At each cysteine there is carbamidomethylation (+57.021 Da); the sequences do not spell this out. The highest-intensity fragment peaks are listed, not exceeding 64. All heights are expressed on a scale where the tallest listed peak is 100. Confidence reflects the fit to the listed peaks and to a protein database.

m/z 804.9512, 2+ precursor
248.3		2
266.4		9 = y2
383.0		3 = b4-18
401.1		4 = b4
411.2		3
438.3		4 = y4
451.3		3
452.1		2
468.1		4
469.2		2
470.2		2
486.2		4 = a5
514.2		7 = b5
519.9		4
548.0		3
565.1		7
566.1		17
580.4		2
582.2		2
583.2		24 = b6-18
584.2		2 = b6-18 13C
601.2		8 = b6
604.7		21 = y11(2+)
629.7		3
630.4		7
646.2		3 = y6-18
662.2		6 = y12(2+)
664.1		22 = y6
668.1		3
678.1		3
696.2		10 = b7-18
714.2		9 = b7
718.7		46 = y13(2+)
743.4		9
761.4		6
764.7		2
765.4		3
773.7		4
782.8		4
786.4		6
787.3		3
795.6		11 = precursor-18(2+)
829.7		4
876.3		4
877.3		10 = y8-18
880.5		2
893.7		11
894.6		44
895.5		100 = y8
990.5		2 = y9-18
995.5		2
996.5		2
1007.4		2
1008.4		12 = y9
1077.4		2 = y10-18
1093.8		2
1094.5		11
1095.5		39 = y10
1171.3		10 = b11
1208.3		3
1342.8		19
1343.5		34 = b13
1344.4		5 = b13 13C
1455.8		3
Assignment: GDLDISIPK[Label:13C(6)]PEGDLK[Label:13C(6)], 0.99
PTMs: a heavy SILAC label on K9 and a heavy SILAC label on K15
Molecular formula: C58[13C]12H117N17O25
Monoisotopic mass: 1607.8809 Da
Error: +4.3 ppm
Cleavages seen: 9 of 14
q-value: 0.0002
Protein match: AHNAK nucleoprotein (Ahnak, E9Q616)
Observed mass: 1607.888 Da
Stretches of unproven order: G1-D2, P8-K9, P10-E11, G12-D13, L14-K15

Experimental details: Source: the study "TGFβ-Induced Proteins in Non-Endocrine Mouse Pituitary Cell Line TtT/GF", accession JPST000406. The sample was prepared from Mus musculus. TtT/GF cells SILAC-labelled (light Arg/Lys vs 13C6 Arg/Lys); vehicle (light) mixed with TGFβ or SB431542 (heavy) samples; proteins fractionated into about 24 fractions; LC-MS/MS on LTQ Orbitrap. Conditions of this sample: strain: TtT/GF; material: cultured cells; silac mix: vehicle (light) and SB431542 TGFβ receptor I inhibitor (heavy); fraction: fraction 2. Proteolysis was carried out with trypsin. The mass spectrometer used for acquisition was LTQ Orbitrap. Fragments were measured at unit resolution, so match them within 0.5 m/z.